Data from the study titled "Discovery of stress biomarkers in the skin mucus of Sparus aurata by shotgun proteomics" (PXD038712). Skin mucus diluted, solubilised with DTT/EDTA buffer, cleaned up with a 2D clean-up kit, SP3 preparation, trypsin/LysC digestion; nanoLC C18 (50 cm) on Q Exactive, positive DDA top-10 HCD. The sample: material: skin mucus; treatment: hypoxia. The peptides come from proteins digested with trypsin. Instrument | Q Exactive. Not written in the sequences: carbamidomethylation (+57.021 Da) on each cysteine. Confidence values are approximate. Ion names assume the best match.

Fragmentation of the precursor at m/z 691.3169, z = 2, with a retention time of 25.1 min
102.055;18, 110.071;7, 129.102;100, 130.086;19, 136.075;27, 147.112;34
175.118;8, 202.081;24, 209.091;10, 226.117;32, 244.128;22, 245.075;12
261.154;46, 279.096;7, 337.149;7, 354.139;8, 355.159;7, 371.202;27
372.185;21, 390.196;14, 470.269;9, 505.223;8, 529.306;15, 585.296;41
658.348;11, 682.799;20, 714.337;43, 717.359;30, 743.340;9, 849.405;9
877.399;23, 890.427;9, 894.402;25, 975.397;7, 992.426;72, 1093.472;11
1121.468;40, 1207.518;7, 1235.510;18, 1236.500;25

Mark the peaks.
102.06: imm E; 129.10: y1-H2O; 130.09: y1-NH3; 136.08: imm Y; 147.11: y1; 244.13: y2-NH3; 245.08: internal DE; 261.15: y2; 279.10: internal YD; 371.20: b3; 372.19: y3-H2O; 390.20: y3; 470.27: b4; 505.22: y4; 585.30: b5; 682.80: precursor-NH3(2+); 714.34: b6; 849.41: a7; 877.40: b7; 975.40: b8-NH3; 992.43: b8; 1093.47: a9; 1121.47: b9; 1207.52: a10; 1235.51: b10

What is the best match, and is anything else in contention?
RVDVDEYDENK (confidence 0.99)

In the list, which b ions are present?
b3, b4, b5, b6, b7, b8, b9 and b10.

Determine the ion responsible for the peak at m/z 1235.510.
It is b10 at m/z 1235.510: the first 10 residues (RVDVDEYDEN), charge 1+.

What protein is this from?
Actin-related protein 2/3 complex subunit 5 (ARPC5, A0A671W2C8), residues 12 to 22.